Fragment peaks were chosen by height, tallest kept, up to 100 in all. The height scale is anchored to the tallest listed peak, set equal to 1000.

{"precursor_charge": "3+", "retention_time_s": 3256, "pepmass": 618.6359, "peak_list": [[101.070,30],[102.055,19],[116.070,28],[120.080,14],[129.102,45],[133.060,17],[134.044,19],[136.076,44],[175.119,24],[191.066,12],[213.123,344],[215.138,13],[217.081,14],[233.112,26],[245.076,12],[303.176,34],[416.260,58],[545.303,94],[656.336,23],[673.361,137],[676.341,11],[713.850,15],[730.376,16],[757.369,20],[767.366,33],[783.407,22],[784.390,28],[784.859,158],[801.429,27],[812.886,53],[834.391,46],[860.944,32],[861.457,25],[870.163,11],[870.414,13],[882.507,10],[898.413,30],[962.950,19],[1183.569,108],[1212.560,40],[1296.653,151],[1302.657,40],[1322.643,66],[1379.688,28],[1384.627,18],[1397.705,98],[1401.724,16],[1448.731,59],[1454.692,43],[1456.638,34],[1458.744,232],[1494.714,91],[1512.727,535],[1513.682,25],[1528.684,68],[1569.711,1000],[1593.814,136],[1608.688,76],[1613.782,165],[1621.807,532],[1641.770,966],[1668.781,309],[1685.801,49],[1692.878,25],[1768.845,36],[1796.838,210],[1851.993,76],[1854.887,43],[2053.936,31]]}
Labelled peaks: [(116.070, "y1 +P"), (213.123, "y2 +P"), (1379.688, "y11"), (1668.781, "y14 +DSS"), (1183.569, "b10"), (1296.653, "b11 +I"), (1397.705, "b12 +T"), (1512.727, "b13 +D"), (1641.770, "b14 +E"), (1494.714, "b13-H2O"), (1613.782, "a14"), (215.138, "IT internal"), (217.081, "TD internal"), (245.076, "DE internal"), (102.055, "imm. E"), (120.080, "imm. F"), (136.076, "imm. Y")]
Matches:
* KGDSSIRYFEITDEPP | confident, 99%
Molecular formula: C82H124N20O29 | Precursor error: +0.8 ppm | Share of listed intensity explained: 43% | Species: Bos taurus | Stretches of unproven order: K1-G2, D3-S5, I6-E10

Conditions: Organism(s): Bos taurus. Enzyme field: none; sample not digested.